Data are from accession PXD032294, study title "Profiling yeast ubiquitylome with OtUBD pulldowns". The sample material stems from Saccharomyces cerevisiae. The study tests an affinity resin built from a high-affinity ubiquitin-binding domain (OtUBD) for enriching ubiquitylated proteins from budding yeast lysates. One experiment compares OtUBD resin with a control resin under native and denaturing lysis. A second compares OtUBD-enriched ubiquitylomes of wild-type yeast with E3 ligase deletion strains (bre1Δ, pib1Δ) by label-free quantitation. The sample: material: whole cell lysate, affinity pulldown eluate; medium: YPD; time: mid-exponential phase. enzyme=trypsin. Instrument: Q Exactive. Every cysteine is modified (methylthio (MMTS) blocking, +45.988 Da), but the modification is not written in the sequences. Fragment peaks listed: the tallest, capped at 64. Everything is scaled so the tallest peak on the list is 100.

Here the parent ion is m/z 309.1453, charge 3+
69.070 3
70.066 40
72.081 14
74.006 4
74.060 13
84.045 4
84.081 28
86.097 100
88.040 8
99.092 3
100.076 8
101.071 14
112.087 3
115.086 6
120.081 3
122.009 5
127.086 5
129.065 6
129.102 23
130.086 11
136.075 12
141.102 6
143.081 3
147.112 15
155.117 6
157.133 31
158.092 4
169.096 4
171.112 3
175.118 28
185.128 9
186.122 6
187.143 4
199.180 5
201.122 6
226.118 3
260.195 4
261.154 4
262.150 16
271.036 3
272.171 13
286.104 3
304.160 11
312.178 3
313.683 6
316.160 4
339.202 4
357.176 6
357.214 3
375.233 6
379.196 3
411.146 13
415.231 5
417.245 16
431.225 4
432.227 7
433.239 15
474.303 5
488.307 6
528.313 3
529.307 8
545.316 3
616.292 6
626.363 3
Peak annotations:
175.118,y1 +R
262.150,y2 +S
411.146,y3 +C
357.214,b3 +DKL
158.092,y1-NH3
226.118,b2-H2O
339.202,b3-H2O
88.040,a1
74.060,imm(T)
84.081,imm(K-NH3)
86.097,imm(L/I)
112.087,imm(R-NH3)
Match: DKLGTCSR
Probability: 0.90
Mods: only the fixed ones; Chemical formula: C35H64N12O13S2; Bond coverage: 4 of 7; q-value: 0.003; Measured neutral mass: 924.414 Da